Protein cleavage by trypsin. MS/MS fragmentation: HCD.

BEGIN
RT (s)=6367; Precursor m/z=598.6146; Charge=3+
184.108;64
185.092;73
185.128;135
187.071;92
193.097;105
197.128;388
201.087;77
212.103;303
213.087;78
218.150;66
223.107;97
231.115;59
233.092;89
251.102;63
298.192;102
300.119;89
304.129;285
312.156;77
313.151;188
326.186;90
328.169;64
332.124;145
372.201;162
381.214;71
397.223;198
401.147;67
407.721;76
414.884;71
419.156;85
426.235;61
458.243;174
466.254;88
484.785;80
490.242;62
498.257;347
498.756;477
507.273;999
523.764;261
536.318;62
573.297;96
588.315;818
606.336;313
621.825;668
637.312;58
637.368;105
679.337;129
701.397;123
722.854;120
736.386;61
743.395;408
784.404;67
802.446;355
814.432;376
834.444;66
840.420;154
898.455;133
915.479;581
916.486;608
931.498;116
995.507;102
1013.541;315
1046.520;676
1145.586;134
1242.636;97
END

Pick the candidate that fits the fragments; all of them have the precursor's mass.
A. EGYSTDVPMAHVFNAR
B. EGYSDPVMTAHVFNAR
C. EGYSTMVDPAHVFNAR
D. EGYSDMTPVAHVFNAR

(B)
Totals of matched b and y ions: 9 for A, 17 for B, 9 for C and 11 for D.

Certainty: 99%
Ions assigned:
| m/z | ion |
|---|---|
| 507.273 | y4 |
| 1046.520 | y9 |
| 621.825 | y11++ |
| 915.479 | y8 |
| 743.395 | y6 |
| 197.128 | internal PV |
| 814.432 | y7 |
| 606.336 | y5 |
| 523.764 | y9++ |
| 458.243 | y8++ |
| 372.201 | y6++ |
| 332.124 | b3-H2O |
| 1145.586 | y10 |
| 898.455 | y8-NH3 |
| 679.337 | y12++ |
| 722.854 | y13++ |
| 223.107 | internal YS-CO |
| 1242.636 | y11 |
| 573.297 | y10++ |
| 187.071 | b2 |
| 233.092 | internal YS-H2O |
| 300.119 | internal SDP |
| 419.156 | b4-H2O |
| 213.087 | internal DP |
| 312.156 | internal DPV |
| 407.721 | y7++ |
| 185.092 | internal DP-CO |
| 328.169 | internal PVM |
| 251.102 | internal YS |
| 490.242 | y4-NH3 |
| 231.115 | internal VM |
| 637.312 | internal PVMTAH |
Likely interfering peptide: LAPNTLPSWAK (2+, m/z 599.33): b2 185.128, y2 218.150, y5 588.315, y6 701.397, y7 802.446, y8 916.486, y9 1013.541